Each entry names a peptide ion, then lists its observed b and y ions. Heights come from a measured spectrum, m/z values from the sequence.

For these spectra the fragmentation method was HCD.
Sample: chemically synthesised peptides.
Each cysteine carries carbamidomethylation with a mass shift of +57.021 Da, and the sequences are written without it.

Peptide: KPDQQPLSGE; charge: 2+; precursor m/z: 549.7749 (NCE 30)
148.060,72 y1
205.082,84 y2
226.155,9 b2
292.114,57 y3
299.153,12 b5²⁺
341.182,4 b3
347.680,27 b6²⁺
404.222,5 b7²⁺
405.198,5 y4
447.738,23 b8²⁺
476.248,3 b9²⁺
502.251,48 y5
597.299,96 b5
694.352,7 b6
807.436,100 b7
894.468,59 b8
951.489,19 b9

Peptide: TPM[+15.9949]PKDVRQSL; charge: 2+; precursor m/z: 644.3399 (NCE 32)
132.102,3 y1
199.108,10 b2
219.134,1 y2
346.143,5 b3
347.193,1 y3
423.246,5 y7²⁺
471.772,25 y8²⁺
503.294,5 y4
535.277,3 b9²⁺
545.290,31 y9²⁺
578.793,3 b10²⁺
593.816,36 y10²⁺
602.362,55 y5
686.318,12 b6
717.389,19 y6
845.484,8 y7
941.487,1 b8
942.537,100 y8
1089.572,12 y9

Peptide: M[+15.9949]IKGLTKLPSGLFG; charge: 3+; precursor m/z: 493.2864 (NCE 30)
223.108,100 y2
261.127,16 b2
280.167,2 b5²⁺
389.222,4 b3
394.739,1 b7²⁺
446.243,3 b4
451.281,5 b8²⁺
543.323,4 b10²⁺
559.327,12 b5
571.834,57 b11²⁺
628.376,63 b12²⁺
660.375,10 b6
788.470,5 b7
901.554,10 b8
1142.660,1 b11

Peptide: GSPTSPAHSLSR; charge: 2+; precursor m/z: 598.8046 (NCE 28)
145.061,1 b2
175.119,2 y1
262.151,2 y2
343.161,3 b4
375.235,1 y3
384.212,5 y7²⁺
427.728,14 y8²⁺
430.193,5 b5
462.267,5 y4
478.251,2 y9²⁺
526.778,100 y10²⁺
570.294,4 y11²⁺
598.283,22 b7
670.363,3 y6
735.342,2 b8
767.416,46 y7
854.448,17 y8
955.496,9 y9
1052.548,5 y10

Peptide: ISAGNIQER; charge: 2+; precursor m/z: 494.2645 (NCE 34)
175.119,13 y1
201.123,17 b2
304.162,6 y2
432.220,18 y3
443.225,2 b5
545.304,11 y4
659.347,9 y5
716.369,43 y6
787.406,73 y7
874.438,100 y8

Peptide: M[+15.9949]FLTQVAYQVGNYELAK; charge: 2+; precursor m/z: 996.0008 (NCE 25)
147.113,5 y1
218.150,13 y2
295.111,44 b2
331.234,11 y3
408.195,67 b3
460.277,9 y4
509.243,20 b4
623.340,6 y5
637.301,16 b5
736.370,30 b6
737.383,18 y6
792.407,1 y14²⁺
794.404,55 y7
807.407,15 b7
893.473,32 y8
970.470,9 b8
1021.531,33 y9
1098.529,7 b9
1184.595,56 y10
1197.597,9 b10
1255.632,100 y11
1354.700,41 y12
1482.759,22 y13
1531.725,2 b13
1583.806,34 y14
1696.891,7 y15

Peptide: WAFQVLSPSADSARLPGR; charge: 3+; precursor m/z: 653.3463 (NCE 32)
165.100,6 y3²⁺
175.119,6 y1
258.124,36 b2
329.193,6 y3
378.727,19 y7²⁺
405.192,9 b3
436.241,1 y8²⁺
442.277,3 y4
533.251,5 b4
563.802,37 y11²⁺
607.318,55 y12²⁺
632.319,4 b5
663.860,100 y13²⁺
713.394,70 y14²⁺
745.403,1 b6
756.448,6 y7
777.423,35 y15²⁺
850.958,36 y16²⁺
871.474,1 y8
886.476,18 y17²⁺
1126.596,2 y11
1213.628,1 y12

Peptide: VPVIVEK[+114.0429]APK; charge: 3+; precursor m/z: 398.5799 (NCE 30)
147.113,18 y1
197.128,100 b2
244.166,74 y2
296.197,21 b3
315.203,43 y3
393.229,3 y6²⁺
409.281,39 b4
449.771,2 y7²⁺
508.349,8 b5
547.832,8 y9²⁺
557.341,31 y4
637.392,4 b6
686.383,31 y5
785.452,44 y6
898.536,37 y7
997.604,8 y8

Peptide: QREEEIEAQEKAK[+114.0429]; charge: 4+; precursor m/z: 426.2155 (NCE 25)
261.156,10 y1
272.130,5 b4²⁺
285.167,3 b2
332.193,10 y2
336.651,17 b5²⁺
344.189,3 y8³⁺
359.198,7 y5²⁺
394.717,6 y6²⁺
414.210,5 b3
457.714,5 b7²⁺
459.238,4 y7²⁺
460.288,14 y3
493.233,3 b8²⁺
515.780,4 y8²⁺
543.252,21 b4
589.330,30 y4
672.295,100 b5
717.389,12 y5
721.350,2 b12²⁺
785.379,19 b6
787.394,2 y12²⁺
788.426,17 y6
914.421,5 b7
917.469,5 y7

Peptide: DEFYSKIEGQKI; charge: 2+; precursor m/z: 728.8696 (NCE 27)
132.102,2 y1
245.077,100 b2
260.197,53 y2
388.255,3 y3
392.145,78 b3
445.277,33 y4
451.769,3 y8²⁺
533.301,22 y9²⁺
555.209,15 b4
574.320,23 y5
606.835,93 y10²⁺
642.241,10 b5
663.322,10 b11²⁺
671.356,39 y11²⁺
687.404,21 y6
770.336,5 b6
815.499,18 y7
883.420,16 b7
902.531,50 y8
1012.462,19 b8
1065.594,37 y9
1069.484,3 b9
1197.542,17 b10
1212.662,11 y10

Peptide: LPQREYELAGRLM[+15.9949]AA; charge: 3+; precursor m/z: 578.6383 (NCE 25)
161.092,12 y2
211.144,7 b2
308.127,3 y3
312.677,3 b5²⁺
353.189,12 y7²⁺
394.208,12 b6²⁺
409.731,17 y8²⁺
421.212,1 y4
458.730,100 b7²⁺
474.253,3 y9²⁺
515.272,47 b8²⁺
550.790,24 b9²⁺
577.313,3 y5
579.301,56 b10²⁺
624.346,4 b5
634.334,68 y6
657.352,5 b11²⁺
698.356,5 y12²⁺
705.371,75 y7
713.894,5 b12²⁺
762.385,32 y13²⁺
787.410,32 b6
810.912,73 y14²⁺
818.455,29 y8
822.930,11 b14²⁺
916.452,33 b7
947.498,5 y9
1029.536,7 b8